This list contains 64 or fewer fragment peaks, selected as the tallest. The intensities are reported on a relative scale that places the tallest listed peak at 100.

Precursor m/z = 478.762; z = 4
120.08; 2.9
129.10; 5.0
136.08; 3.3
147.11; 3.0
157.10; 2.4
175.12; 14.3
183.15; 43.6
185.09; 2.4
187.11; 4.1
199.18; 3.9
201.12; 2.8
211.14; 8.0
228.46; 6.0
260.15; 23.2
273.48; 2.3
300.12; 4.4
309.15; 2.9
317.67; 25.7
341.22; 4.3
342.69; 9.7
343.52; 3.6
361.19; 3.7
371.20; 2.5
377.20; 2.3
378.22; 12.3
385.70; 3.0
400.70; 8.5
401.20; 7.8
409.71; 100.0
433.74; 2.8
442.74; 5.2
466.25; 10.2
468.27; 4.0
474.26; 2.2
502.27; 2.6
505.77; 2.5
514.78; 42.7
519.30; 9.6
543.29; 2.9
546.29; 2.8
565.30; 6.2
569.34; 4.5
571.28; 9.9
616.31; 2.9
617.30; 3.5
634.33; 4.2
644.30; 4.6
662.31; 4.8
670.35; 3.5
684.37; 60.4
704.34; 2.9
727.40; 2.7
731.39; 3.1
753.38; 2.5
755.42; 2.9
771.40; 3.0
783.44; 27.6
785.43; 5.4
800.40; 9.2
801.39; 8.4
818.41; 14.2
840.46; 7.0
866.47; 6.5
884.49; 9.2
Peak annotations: y1 +R at 175.12, y4 +STR at 519.30, y4 2+ at 260.15, y5 +D at 634.33, y5 2+ at 317.67, y6 2+ +S at 361.19, y7 +P at 818.41, y7 2+ at 409.71, y7 3+ at 273.48, y8 2+ +I at 466.25, y9 2+ +P at 514.78, y9 3+ at 343.52, y10 2+ +T at 565.30, y10 3+ at 377.20, b5 at 569.34, b6 +D at 684.37, b6 2+ at 342.69, b7 +V at 783.44, b8 +T at 884.49, b8 2+ at 442.74, y4-NH3 at 502.27, y5-H2O at 616.31, y5-NH3 at 617.30, y5-NH3 2+ at 309.15, y6-NH3 at 704.34, y7-H2O at 800.40, y7-NH3 at 801.39, y7-H2O 2+ at 400.70, y7-NH3 2+ at 401.20, y9-H2O 2+ at 505.77, b8-H2O at 866.47, b8-H2O 2+ at 433.74, parent-H2O 4+ at 474.26, internal-PS-CO at 157.10, internal-PI-CO at 183.15, internal-PS at 185.09, internal-VT at 201.12, internal-PI at 211.14, internal-PSD at 300.12, internal-PSDSTR at 644.30
Possible identities:
1. IGRIEDVTPIPSDSTRR, very strong
Monoisotopic mass: 1911.0174 Da; Bond coverage: 10 of 16; Organism: Homo sapiens; Order not shown by the fragments: I1-E5, S14-R16

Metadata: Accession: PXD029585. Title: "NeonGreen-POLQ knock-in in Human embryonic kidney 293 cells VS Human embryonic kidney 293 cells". Sample from Homo sapiens. The sample: strain: HEK-293T; material: nuclear extract; extract: mNeonGreen-Trap immunoprecipitation. Enzyme used for proteolysis: trypsin. Peptides were fragmented with HCD and the spectra were recorded on Orbitrap Exploris 480.